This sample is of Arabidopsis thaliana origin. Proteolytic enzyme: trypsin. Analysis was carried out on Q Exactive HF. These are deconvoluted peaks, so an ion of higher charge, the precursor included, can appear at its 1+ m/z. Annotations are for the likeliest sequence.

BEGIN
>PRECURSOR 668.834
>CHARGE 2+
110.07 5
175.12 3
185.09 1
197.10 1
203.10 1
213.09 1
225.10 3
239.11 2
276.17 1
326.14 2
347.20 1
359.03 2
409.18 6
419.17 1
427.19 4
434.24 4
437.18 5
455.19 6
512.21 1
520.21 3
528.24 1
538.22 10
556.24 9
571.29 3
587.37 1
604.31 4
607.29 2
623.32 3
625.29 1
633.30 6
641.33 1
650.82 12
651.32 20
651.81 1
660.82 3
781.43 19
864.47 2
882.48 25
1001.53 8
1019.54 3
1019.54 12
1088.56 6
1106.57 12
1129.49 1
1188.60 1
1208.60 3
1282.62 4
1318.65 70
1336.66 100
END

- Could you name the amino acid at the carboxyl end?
  It is arginine (R).

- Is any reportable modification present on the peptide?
  No modification to report.

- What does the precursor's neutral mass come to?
  Take the m/z, subtract 1.00728, multiply what remains by 2, and you get 1335.653 Da.

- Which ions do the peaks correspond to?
  y1 175.12, y2 276.17, y3 347.20, y4 434.24, y5 571.29, y7 781.43, y8 882.48, y9 1019.54, y10 1106.57, y11++ 604.31, b4 455.19, b5 556.24, y8-H2O 864.47, y9-H2O 1001.53, y10-H2O 1088.56, b2-H2O 213.09, b4-H2O 437.18, b5-H2O 538.22, b6-H2O 651.32, a2 203.10, a4 427.19, a5 528.24, prec 1336.66, internal TSH 326.14, H immonium 110.07

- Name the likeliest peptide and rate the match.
  ETSHTLPHSATR, 99%

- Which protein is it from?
  Phenylalanine ammonia-lyase 1 (PAL1, P35510), residues 155 to 166.